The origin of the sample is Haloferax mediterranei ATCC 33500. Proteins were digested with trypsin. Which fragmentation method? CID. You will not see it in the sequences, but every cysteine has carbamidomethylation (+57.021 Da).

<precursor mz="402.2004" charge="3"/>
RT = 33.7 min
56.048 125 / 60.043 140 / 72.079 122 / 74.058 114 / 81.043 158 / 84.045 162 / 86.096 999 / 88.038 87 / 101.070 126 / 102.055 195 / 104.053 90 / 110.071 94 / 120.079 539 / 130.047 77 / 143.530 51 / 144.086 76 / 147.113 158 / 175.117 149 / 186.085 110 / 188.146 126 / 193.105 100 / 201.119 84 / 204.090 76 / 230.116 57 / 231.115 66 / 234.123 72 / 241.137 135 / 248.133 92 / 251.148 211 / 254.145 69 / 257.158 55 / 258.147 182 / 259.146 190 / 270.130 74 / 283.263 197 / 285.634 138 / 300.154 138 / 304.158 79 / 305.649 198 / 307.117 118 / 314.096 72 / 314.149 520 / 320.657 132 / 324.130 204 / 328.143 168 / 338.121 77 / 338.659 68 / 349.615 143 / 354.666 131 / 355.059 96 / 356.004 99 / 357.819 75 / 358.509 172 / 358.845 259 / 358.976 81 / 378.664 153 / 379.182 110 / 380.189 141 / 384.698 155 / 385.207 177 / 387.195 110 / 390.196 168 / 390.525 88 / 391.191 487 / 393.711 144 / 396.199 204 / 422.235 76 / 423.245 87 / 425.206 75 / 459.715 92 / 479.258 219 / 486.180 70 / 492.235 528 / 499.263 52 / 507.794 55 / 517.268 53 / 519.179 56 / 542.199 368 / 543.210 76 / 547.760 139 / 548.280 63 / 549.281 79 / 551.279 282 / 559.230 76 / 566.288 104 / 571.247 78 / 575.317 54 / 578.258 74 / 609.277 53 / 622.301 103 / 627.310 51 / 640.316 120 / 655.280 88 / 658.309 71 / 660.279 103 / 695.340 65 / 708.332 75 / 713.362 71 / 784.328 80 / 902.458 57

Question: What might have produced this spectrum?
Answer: {"LHEVSFTSER": "probable, 90%"}

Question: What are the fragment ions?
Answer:
- y1 +R, 175.117
- y2 +E, 304.158
- y3 +S, 391.191
- y4 +T, 492.235
- b2 +LH, 251.148
- b3 +E, 380.189
- b4 +V, 479.258
- b5 +S, 566.288
- b6 +F, 713.362
- y6-H2O, 708.332
- y6-H2O(2+), 354.666
- b5-H2O, 548.280
- b6-H2O, 695.340
- precursor-H2O(3+), 396.199
- immonium S, 60.043
- immonium V, 72.079
- immonium T, 74.058
- immonium L/I, 86.096
- immonium E, 102.055
- immonium H, 110.071
- immonium F, 120.079

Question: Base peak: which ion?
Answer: Peak at m/z 86.096, assigned immonium L/I: the immonium ion of leucine or isoleucine.

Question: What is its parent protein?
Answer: Ca2+-transporting ATPase (BM92_04550, M0J568), residues 451 to 460; number of other genes with the same peptide: 1.

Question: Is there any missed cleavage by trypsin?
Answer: None.